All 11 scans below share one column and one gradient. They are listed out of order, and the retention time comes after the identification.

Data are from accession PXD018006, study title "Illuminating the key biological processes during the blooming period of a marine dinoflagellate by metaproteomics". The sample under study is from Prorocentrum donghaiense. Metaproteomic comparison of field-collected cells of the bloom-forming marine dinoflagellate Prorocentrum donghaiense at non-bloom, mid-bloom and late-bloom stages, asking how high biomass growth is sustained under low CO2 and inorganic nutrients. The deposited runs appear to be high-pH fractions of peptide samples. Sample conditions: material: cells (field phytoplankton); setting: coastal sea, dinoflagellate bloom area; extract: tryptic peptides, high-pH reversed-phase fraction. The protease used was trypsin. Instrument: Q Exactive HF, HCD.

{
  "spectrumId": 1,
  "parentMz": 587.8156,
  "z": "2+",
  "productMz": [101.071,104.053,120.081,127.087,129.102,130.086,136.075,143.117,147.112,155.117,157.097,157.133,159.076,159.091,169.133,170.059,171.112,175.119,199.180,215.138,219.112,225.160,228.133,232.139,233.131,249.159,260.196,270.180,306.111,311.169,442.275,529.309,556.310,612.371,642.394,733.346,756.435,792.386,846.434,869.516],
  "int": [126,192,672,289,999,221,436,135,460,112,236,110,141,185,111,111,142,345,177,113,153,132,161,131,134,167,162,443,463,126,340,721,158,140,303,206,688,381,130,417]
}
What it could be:
* TGM(+15.99)INISPIGR: 0.99
Assignments: 104.053 (imm(M)), 159.076 (b_2), 175.119 (y_1), 232.139 (y_2), 306.111 (b_3), 442.275 (y_4), 529.309 (y_5), 642.394 (y_6), 733.346 (b_7), 756.435 (y_7), 869.516 (y_8)
RT (min): 29.6

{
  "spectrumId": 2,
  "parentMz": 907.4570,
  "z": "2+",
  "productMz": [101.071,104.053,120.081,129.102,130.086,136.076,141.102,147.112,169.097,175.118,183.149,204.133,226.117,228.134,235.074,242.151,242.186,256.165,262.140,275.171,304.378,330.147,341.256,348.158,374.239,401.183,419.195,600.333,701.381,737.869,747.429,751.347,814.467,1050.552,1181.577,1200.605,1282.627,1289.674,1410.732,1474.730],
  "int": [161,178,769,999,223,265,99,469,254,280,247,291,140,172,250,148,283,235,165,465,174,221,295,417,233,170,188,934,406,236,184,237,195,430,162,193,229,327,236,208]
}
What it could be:
* ISM(+15.99)LATM(+15.99)GYITPEVAGK: 0.95
Assignments: 104.053 (imm(M)), 129.102 (y_1-H2O), 130.086 (y_1-NH3), 136.076 (imm(Y)), 147.112 (y_1), 204.133 (y_2), 228.134 (VAG internal), 275.171 (y_3), 330.147 (b_3-H2O), 348.158 (b_3), 374.239 (y_4), 419.195 (SM(+15.99)LA internal), 600.333 (y_6), 701.381 (y_7), 814.467 (y_8), 1181.577 (y_11), 1282.627 (y_12), 1289.674 (y_13-CH4SO)
RT (min): 39.4

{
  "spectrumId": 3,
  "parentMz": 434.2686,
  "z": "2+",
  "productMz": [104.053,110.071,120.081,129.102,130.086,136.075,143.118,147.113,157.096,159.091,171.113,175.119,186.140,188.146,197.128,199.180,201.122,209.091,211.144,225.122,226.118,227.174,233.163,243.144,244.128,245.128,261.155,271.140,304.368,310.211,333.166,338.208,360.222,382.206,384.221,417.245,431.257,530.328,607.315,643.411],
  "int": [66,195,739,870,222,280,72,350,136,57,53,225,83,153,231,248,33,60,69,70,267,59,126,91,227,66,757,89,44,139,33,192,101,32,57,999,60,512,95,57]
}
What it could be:
* (-17.03)-QIIIGVNK: 0.99
Assignments: 129.102 (y_1-H2O), 130.086 (y_1-NH3), 143.118 (IG-CO internal), 147.113 (y_1), 157.096 (GV internal), 171.113 (IG internal), 197.128 (a_2), 199.180 (II-CO internal), 225.122 (b_2), 227.174 (II internal), 243.144 (y_2-H2O), 244.128 (y_2-NH3), 261.155 (y_2), 271.140 (GVN internal), 310.211 (a_3), 338.208 (b_3), 360.222 (y_3), 384.221 (IGVN internal), 417.245 (y_4), 530.328 (y_5), 643.411 (y_6)
RT (min): 40.6

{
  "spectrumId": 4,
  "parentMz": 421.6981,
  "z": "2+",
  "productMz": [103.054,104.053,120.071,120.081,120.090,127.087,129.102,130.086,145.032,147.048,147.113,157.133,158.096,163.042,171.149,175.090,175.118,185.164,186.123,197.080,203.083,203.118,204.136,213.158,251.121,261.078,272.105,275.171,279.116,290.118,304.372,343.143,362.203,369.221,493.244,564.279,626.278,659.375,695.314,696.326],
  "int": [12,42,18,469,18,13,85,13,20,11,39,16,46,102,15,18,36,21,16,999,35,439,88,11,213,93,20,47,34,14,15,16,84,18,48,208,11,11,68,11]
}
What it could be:
* FMAMSAGK: 0.99
Assignments: 104.053 (imm(M)), 120.081 (imm(F)), 129.102 (y_1-H2O), 130.086 (y_1-NH3), 147.113 (y_1), 186.123 (y_2-H2O), 204.136 (y_2), 251.121 (a_2), 272.105 (AMS-H2O internal), 275.171 (y_3), 279.116 (b_2), 290.118 (AMS internal), 362.203 (y_4), 493.244 (y_5), 564.279 (y_6), 695.314 (y_7)
RT (min): 22.3

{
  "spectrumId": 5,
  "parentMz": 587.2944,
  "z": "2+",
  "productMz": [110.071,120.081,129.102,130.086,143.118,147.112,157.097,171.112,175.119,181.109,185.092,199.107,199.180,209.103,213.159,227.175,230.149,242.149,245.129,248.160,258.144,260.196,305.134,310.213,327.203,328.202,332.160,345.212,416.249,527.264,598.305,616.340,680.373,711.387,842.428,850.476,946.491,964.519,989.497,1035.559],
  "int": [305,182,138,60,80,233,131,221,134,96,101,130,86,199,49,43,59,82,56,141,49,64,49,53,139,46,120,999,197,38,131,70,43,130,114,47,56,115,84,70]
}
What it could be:
* SPFMLAQHSR: 0.99
Assignments: 110.071 (imm(H)), 120.081 (imm(F)), 157.097 (a_2), 175.119 (y_1), 185.092 (b_2), 332.160 (b_3), 527.264 (y_4), 598.305 (y_5), 711.387 (y_6), 842.428 (y_7), 989.497 (y_8)
RT (min): 24.7

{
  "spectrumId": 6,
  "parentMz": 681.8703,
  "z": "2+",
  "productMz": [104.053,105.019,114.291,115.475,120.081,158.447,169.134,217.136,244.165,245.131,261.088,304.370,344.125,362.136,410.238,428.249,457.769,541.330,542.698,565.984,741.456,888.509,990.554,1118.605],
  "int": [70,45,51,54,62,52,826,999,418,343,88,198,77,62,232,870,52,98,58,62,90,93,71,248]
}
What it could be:
* IMETFSIIPSPK: 0.99
Assignments: 104.053 (imm(M)), 120.081 (imm(F)), 217.136 (a_2), 244.165 (y_2), 245.131 (b_2), 261.088 (ME internal), 344.125 (MET-H2O internal), 362.136 (MET internal), 410.238 (y_4-H2O), 428.249 (y_4), 541.330 (y_5), 741.456 (y_7), 888.509 (y_8), 1118.605 (y_10)
RT (min): 44.6

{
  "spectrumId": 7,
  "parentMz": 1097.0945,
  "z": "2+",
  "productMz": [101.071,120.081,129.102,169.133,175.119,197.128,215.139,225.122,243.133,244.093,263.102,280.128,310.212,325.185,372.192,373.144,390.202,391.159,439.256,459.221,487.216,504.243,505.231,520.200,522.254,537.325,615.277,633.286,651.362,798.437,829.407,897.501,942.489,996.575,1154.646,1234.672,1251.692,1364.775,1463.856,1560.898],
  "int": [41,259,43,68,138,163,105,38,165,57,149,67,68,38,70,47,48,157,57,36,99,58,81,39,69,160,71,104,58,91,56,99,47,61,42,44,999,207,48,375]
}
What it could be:
* ELFDQPVLPSAVVFNPHKR: 0.99
Assignments: 101.071 (imm(Q)), 120.081 (imm(F)), 169.133 (PV-CO internal), 175.119 (y_1), 197.128 (PV internal), 215.139 (a_2), 225.122 (b_2-H2O), 243.133 (b_2), 244.093 (DQ internal), 263.102 (FD internal), 310.212 (PVL internal), 325.185 (QPV internal), 372.192 (b_3-H2O), 390.202 (b_3), 391.159 (FDQ internal), 487.216 (b_4-H2O), 504.243 (LFDQ internal), 505.231 (b_4), 537.325 (y_4), 615.277 (b_5-H2O), 633.286 (b_5), 651.362 (y_5), 798.437 (y_6), 829.407 (b_7), 897.501 (y_7), 942.489 (b_8), 996.575 (y_8), 1154.646 (y_10), 1234.672 (y_11-NH3), 1251.692 (y_11), 1364.775 (y_12), 1463.856 (y_13), 1560.898 (y_14)
RT (min): 43.7

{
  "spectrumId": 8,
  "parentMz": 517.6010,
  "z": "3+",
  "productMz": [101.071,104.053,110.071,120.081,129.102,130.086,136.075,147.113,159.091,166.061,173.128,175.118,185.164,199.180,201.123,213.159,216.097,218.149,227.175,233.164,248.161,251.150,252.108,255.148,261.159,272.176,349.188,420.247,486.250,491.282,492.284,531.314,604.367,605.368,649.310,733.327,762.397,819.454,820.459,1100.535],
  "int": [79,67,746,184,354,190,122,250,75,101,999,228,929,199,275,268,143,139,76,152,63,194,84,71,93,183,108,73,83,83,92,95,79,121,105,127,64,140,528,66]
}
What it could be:
* SLLHNSHLYHMAK: 0.99
Assignments: 104.053 (imm(M)), 110.071 (imm(H)), 129.102 (y_1-H2O), 130.086 (y_1-NH3), 136.075 (imm(Y)), 147.113 (y_1), 173.128 (a_2), 199.180 (LL-CO internal), 201.123 (b_2), 218.149 (y_2), 227.175 (LL internal), 251.150 (LH internal), 252.108 (HN internal), 349.188 (y_3), 486.250 (y_4), 649.310 (y_5), 762.397 (y_6), 1100.535 (y_9)
RT (min): 21.5

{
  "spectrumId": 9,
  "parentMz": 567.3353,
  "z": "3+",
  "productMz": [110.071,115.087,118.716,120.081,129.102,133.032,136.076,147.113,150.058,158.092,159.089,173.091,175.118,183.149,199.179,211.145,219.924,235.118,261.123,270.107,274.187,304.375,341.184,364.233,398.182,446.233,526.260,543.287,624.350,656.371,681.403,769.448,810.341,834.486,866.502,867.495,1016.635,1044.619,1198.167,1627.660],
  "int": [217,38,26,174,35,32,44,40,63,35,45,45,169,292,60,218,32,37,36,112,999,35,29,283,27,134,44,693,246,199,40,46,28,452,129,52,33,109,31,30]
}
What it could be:
* ILHPYPLPILPGDVR: 0.99
Assignments: 110.071 (imm(H)), 136.076 (imm(Y)), 158.092 (y_1-NH3), 175.118 (y_1), 183.149 (PL-CO internal), 199.179 (a_2), 211.145 (PL internal), 235.118 (HP internal), 261.123 (PY internal), 270.107 (PGD internal), 274.187 (y_2), 364.233 (b_3), 398.182 (HPY internal), 446.233 (y_4), 526.260 (y_5-NH3), 543.287 (y_5), 624.350 (b_5), 656.371 (y_6), 769.448 (y_7), 834.486 (b_7), 866.502 (y_8), 1044.619 (b_9)
RT (min): 45.2

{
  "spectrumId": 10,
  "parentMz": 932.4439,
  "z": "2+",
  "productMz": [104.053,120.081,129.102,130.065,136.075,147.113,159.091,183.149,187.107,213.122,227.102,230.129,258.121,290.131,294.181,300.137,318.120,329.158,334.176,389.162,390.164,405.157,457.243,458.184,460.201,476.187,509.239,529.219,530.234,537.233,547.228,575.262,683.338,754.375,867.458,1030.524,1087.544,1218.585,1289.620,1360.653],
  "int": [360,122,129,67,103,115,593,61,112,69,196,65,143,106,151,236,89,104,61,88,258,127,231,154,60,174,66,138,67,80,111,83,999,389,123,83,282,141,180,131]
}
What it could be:
* VSMWAAMGYIAPEYFK: 0.99
Assignments: 104.053 (imm(M)), 120.081 (imm(F)), 129.102 (y_1-H2O), 136.075 (imm(Y)), 147.113 (y_1), 159.091 (imm(W)), 187.107 (b_2), 227.102 (PE internal), 230.129 (WA-CO internal), 258.121 (WA internal), 294.181 (y_2), 300.137 (b_3-H2O), 329.158 (WAA internal), 334.176 (GYI internal), 389.162 (MWA internal), 390.164 (PEY internal), 405.157 (SMW internal), 457.243 (y_3), 460.201 (MWAA internal), 537.233 (PEYF internal), 575.262 (b_5), 683.338 (y_5), 754.375 (y_6), 867.458 (y_7), 1030.524 (y_8), 1087.544 (y_9), 1218.585 (y_10), 1289.620 (y_11), 1360.653 (y_12)
RT (min): 55.2

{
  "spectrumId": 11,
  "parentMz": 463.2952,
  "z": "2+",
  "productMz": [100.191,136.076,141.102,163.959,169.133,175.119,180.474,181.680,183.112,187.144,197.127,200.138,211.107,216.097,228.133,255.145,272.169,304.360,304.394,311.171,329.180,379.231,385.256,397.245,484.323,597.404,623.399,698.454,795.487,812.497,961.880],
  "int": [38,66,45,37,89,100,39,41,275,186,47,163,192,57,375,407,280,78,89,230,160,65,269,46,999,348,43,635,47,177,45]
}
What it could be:
* LNTLVLPR: 0.99
Assignments: 175.119 (y_1), 200.138 (a_2), 211.107 (b_2-NH3), 216.097 (NT internal), 228.133 (b_2), 255.145 (y_2-NH3), 272.169 (y_2), 311.171 (b_3-H2O), 329.180 (b_3), 385.256 (y_3), 484.323 (y_4), 597.404 (y_5), 698.454 (y_6), 812.497 (y_7)
RT (min): 32.1